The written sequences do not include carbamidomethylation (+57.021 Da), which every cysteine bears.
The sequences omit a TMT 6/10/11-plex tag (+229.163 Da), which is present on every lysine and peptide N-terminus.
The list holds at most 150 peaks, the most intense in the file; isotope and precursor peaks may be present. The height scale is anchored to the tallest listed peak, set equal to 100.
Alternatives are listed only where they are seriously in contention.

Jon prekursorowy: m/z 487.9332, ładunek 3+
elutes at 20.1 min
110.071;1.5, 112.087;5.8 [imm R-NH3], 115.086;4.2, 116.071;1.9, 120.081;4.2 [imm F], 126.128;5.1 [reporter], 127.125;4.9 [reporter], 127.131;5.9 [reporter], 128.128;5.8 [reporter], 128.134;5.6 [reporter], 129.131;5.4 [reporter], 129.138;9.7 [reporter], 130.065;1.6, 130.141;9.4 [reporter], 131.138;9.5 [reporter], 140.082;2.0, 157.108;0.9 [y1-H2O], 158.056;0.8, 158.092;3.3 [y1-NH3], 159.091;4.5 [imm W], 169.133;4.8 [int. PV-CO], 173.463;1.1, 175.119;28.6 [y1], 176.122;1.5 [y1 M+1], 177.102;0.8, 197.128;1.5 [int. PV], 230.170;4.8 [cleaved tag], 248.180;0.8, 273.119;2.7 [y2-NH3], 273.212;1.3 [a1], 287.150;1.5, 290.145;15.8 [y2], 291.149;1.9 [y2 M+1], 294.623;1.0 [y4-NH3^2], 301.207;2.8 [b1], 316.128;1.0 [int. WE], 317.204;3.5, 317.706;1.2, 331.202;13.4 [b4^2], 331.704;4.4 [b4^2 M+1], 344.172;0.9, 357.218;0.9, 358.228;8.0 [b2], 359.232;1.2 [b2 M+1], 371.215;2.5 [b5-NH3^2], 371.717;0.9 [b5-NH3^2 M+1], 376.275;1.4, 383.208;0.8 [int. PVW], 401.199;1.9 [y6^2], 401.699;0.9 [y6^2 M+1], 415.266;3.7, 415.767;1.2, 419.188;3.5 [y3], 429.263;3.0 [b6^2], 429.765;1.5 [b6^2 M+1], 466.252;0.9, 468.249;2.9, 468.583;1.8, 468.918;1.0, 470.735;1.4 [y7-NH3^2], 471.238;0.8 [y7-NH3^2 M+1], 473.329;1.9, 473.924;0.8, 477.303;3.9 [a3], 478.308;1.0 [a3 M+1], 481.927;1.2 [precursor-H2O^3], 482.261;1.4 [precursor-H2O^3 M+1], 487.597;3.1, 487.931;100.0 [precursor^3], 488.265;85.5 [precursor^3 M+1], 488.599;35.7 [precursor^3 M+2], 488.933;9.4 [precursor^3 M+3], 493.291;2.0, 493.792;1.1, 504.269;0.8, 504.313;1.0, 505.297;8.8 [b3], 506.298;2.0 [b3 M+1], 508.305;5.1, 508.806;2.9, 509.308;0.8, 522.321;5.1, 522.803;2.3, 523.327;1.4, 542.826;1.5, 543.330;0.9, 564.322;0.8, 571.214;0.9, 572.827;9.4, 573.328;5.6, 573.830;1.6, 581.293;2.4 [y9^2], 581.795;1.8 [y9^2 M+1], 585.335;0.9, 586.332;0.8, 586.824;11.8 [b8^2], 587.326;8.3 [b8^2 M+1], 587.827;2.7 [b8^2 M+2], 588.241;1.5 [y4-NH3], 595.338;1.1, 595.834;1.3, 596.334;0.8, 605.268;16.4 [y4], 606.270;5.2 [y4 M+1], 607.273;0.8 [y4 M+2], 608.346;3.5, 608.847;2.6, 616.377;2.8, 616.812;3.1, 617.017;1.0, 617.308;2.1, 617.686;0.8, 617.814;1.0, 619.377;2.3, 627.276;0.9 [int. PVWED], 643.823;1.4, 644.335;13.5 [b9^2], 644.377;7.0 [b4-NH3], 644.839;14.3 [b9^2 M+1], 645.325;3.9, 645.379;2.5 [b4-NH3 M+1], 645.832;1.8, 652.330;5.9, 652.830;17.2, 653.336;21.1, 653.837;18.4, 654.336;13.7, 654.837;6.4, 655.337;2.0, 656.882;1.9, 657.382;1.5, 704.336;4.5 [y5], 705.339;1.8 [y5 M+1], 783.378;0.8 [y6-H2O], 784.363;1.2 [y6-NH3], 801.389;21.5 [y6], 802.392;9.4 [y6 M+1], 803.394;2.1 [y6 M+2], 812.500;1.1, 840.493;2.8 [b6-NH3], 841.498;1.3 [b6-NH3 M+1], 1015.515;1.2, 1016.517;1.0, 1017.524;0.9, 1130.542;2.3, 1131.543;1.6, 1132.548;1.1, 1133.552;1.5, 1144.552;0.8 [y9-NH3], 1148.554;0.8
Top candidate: AGFRPVWEDR
Match probability: 90%
Other possibilities: none in contention
Modified residues: only the fixed ones | Calculated mass: 1460.7727 Da | Error: +3.4 ppm | Backbone bonds with an ion: 9 of 9 | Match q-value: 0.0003 | Protein match: Putative translation initiation factor (CTHT_0066060, G0SGE7) | Location: 126-135 | Taxon: Chaetomium thermophilum | Precursor neutral mass: 1460.778 Da

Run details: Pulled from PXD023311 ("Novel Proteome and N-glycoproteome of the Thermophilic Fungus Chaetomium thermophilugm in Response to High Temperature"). Material from Thermochaetoides thermophila was analysed. Sample details: strain: CGMCC 3.17990; material: mycelium; medium: CCM medium; time: 3 days growth; temperature: 30, 50 and 55 °C mixed in one TMT set; fraction: 13. Cleaved with trypsin. Fragmentation by HCD; spectra measured on Q Exactive Plus.